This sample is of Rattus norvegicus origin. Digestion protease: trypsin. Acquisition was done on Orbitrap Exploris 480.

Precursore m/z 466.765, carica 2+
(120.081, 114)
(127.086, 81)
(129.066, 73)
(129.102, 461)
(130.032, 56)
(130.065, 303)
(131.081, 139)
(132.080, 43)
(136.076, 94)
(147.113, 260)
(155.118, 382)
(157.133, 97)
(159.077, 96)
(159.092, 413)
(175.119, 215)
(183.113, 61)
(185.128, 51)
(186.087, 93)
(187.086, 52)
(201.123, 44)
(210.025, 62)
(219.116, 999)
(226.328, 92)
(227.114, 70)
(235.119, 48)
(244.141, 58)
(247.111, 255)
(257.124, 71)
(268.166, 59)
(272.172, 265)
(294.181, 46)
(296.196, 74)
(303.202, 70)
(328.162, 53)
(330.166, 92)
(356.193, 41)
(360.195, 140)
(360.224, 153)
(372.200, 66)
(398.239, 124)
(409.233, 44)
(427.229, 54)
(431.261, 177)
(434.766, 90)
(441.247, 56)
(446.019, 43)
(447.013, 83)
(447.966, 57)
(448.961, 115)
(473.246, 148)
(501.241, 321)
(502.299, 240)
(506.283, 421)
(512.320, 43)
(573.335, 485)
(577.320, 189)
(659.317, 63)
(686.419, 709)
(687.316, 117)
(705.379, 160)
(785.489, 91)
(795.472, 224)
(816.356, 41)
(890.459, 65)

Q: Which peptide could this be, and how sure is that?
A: M(ox)VLAAAGGVK, probability 0.99

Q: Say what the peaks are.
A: 129.10 is y1-H2O, 147.11 is y1, 183.11 is b2-CH4SO, 186.09 is internal-AGG, 219.12 is a2, 247.11 is b2, 257.12 is internal-AAGG, 296.20 is b3-CH4SO, 303.20 is y3, 360.20 is b3, 360.22 is y4, 431.26 is y5, 434.77 is prec-CH4SO 2+, 502.30 is y6, 573.34 is y7, 686.42 is y8, 785.49 is y9
Probably co-isolated: SRQEWESAGQQAPHPR [z=4] - 175.12 is y1, 244.14 is b2, 272.17 is y2, 372.20 is b3, 409.23 is y3, 501.24 is b4, 506.28 is y4, 577.32 is y5, 687.32 is b5, 705.38 is y6, 890.46 is y8